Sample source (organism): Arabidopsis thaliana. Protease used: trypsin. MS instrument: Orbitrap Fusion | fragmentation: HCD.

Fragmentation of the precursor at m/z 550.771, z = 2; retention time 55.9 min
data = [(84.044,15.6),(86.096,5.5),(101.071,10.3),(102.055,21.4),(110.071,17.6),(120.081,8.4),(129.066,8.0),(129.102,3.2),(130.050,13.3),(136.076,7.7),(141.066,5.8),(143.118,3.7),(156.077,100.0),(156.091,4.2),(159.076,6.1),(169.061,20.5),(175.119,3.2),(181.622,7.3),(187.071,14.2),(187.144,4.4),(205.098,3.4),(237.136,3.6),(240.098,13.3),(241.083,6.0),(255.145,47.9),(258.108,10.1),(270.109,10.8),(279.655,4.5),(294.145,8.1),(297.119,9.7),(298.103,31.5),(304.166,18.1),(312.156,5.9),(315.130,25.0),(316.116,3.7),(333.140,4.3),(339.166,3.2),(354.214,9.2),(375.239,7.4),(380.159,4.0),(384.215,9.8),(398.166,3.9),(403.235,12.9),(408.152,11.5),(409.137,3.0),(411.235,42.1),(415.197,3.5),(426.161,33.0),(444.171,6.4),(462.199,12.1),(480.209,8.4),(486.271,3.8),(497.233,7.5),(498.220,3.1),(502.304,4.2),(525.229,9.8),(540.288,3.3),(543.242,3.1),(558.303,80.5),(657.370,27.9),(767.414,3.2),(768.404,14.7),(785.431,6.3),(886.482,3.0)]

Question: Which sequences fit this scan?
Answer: EGEQVFGVVH, probability 99%

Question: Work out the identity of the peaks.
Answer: 156.077 is y1 | 255.145 is y2 | 354.214 is y3 | 411.235 is y4 | 558.303 is y5 | 279.655 is y5(2+) | 657.370 is y6 | 785.431 is y7 | 187.071 is b2 | 316.116 is b3 | 444.171 is b4 | 543.242 is b5 | 237.136 is y2-18 | 768.404 is y7-17 | 169.061 is b2-18 | 298.103 is b3-18 | 426.161 is b4-18 | 525.229 is b5-18 | 102.055 is a1 | 159.076 is a2 | 205.098 is internal FG | 240.098 is internal EQ-18 | 258.108 is internal EQ | 297.119 is internal GEQ-18 | 304.166 is internal VFG | 315.130 is internal GEQ | 403.235 is internal VFGV | 84.044 is Imm-E-18 | 101.071 is Imm-Q | 110.071 is Imm-H | 120.081 is Imm-F

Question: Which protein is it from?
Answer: Small ribosomal subunit protein uS11z (RPS14A, Q9SIH0), residues 22 to 31 (other genes whose proteins hold it: 5).

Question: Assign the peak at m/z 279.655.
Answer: The signal at m/z 279.655 corresponds to y5(2+), namely the last 5 residues (FGVVH), charge 2+.